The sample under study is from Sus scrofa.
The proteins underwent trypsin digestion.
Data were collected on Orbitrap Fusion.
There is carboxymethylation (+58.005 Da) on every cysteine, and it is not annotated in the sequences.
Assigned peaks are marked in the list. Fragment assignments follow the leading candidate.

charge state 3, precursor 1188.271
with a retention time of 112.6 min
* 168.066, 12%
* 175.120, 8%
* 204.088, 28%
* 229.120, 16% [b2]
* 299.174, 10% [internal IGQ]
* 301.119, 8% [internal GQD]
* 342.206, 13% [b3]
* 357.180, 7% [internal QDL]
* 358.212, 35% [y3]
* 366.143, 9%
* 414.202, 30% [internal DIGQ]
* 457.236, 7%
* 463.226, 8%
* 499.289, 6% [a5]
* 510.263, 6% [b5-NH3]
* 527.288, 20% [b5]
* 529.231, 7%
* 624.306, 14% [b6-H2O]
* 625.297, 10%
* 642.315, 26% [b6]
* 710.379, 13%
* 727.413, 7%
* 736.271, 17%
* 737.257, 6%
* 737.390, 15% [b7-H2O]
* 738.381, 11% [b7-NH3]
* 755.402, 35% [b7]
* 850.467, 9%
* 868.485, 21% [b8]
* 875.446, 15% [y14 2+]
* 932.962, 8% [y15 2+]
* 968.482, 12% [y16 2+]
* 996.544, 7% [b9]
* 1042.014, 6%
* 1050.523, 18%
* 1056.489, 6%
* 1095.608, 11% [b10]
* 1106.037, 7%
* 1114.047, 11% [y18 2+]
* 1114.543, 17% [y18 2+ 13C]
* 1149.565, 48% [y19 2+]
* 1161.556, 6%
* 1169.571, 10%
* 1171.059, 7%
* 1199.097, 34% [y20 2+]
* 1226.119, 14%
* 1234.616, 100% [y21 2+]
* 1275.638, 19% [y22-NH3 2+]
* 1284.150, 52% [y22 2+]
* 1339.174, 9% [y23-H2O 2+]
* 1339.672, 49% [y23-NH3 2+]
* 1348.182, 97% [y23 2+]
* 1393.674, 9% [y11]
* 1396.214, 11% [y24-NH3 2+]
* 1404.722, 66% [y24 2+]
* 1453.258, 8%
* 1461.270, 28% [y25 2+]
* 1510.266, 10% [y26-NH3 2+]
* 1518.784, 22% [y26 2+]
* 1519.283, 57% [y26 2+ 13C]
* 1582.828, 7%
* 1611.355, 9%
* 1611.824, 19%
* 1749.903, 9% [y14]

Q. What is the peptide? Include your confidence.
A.
#1 LDIGQDLIQVAVAQYADTVRPEFYFNTHPNK, 99%